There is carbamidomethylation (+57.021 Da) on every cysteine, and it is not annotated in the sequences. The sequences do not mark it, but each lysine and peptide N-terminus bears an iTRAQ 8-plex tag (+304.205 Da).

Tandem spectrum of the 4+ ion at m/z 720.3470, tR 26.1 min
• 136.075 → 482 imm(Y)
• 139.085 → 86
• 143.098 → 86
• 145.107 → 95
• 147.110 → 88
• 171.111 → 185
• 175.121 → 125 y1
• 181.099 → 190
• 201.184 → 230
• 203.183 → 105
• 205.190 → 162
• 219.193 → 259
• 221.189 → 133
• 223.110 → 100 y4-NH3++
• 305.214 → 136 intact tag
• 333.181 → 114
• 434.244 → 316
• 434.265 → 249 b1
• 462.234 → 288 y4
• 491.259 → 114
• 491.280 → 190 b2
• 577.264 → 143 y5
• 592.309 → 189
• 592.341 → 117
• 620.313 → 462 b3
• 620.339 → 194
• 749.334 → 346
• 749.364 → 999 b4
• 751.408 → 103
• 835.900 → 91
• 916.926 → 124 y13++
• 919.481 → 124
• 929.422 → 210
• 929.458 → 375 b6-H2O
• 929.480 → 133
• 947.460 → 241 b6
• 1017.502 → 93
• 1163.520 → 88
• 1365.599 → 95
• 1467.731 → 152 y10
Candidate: EGEEPTVYSDEEEAKDESAR [fairly high]
Modified residues: only the fixed ones
Chemical formula: C106[13C]14H188N30[15N]2O49
Theoretical neutral mass: 2877.3613 Da
Explained intensity: 51%
Protein match: Membrane-associated progesterone receptor component 1 (PGRMC1, M3WUA3)
Position in protein: 173-192
Species: Felis catus
Observed mass: 2877.359 Da
Residues whose order the peaks leave open: P5-T6, Y8-D10, E11-K15, E17-A19

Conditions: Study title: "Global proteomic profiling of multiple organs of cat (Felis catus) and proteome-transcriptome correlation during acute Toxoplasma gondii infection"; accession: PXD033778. The sample analysed here came from Felis catus. Sample details: time: 7 days post-infection. The protease here was trypsin. Spectra from TripleTOF 5600.